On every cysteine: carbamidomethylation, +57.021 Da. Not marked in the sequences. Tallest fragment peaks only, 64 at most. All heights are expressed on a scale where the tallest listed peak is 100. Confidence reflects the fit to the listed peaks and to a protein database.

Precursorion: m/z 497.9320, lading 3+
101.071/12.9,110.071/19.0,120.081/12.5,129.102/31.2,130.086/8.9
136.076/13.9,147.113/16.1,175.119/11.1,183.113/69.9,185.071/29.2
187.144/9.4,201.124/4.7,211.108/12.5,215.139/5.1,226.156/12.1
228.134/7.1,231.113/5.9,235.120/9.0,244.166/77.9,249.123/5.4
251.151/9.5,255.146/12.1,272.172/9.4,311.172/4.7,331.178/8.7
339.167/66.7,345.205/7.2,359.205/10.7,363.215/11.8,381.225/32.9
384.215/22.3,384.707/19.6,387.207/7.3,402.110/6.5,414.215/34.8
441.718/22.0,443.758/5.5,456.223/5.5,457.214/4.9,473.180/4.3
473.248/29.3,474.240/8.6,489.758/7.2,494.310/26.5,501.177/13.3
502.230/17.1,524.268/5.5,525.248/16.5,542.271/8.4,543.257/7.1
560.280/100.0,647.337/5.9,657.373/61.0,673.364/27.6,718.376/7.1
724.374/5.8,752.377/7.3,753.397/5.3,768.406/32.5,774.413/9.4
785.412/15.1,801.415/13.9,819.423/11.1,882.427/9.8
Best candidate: LKEFEATLSNSPR
Certainty: 99%
Mods: none
Elemental formula: C65H106N18O22
Mass error: +0.8 ppm
Share of listed intensity explained: 25%
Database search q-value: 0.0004
Protein: Uncharacterized protein (KIW84_076871, A0A9D5A003)
Position in protein: 189-201
Fragment ions:
120.08,imm. F
175.12,y1
255.15,y2-NH3
272.17,y2
359.21,y3
456.22,y4-NH3
473.25,y4
542.27,y5-H2O
543.26,y5-NH3
560.28,y5
647.34,b5
673.36,y6
718.38,b6
774.41,y7
801.42,b7-H2O
819.42,b7

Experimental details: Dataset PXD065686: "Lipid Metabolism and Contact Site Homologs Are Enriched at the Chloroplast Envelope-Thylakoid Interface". The sample comes from Lathyrus oleraceus. Conditions of this sample: material: chloroplast membrane fraction; extract: sucrose gradient membrane fraction, in-gel tryptic digest. Enzyme: trypsin. Spectrometer: Orbitrap Eclipse.